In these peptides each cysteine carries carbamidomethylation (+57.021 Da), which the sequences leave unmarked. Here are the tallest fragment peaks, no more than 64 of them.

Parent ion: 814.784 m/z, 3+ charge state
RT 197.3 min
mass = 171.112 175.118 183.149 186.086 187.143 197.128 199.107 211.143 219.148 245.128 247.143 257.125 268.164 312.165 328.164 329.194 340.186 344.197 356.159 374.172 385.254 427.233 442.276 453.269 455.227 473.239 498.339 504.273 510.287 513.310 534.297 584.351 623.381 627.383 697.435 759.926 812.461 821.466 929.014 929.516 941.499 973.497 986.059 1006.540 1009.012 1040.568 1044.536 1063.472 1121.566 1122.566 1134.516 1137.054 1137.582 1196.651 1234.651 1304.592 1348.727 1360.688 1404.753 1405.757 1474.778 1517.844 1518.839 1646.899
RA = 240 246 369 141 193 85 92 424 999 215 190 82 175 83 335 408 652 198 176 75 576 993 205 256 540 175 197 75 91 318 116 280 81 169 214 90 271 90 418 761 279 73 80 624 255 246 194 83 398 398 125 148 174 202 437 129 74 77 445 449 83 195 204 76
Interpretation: EPFVIPLELGLLDGQGHELPLR
How sure: 99%
Other possibilities: nothing close
Mods: none; Monoisotopic mass: 2441.3318 Da; Explained intensity: 47%; Source protein: Aminopeptidase N (pepN, Q9HZC5); Position in protein: 485-506; Species: Pseudomonas aeruginosa; Observed mass: 2441.330 Da; Order not shown by the fragments: E1-F3, P6-L7, G10-L11, G14-Q15, G16-H17, P20-L21
Assignments:
| m/z | ion |
|---|---|
| 175.118 | y1 +R |
| 385.254 | y3 +PL |
| 498.339 | y4 +L |
| 627.383 | y5 +E |
| 821.466 | y7 +GH |
| 1006.540 | y9 +GQ |
| 1121.566 | y10 +D |
| 1234.651 | y11 +L |
| 1404.753 | y13 +GL |
| 1517.844 | y14 +L |
| 1646.899 | y15 +E |
| 929.014 | y17^2+ +PL |
| 374.172 | b3 +EPF |
| 473.239 | b4 +V |
| 356.159 | b3-H2O |
| 455.227 | b4-H2O |
| 199.107 | a2 |
| 340.186 | internal PLE |
| 344.197 | internal PFV |
| 453.269 | internal IPLE |
| 929.516 | y17^2+ isotope |
| 1122.566 | y10 isotope |
| 1405.757 | y13 isotope |
| 1518.839 | y14 isotope |

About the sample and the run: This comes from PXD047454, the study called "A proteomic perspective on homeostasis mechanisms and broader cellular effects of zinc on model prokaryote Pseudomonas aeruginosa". The sample material stems from Pseudomonas aeruginosa PAO1. The enzyme used for digestion was trypsin. Tandem mass spectra were obtained on Q Exactive.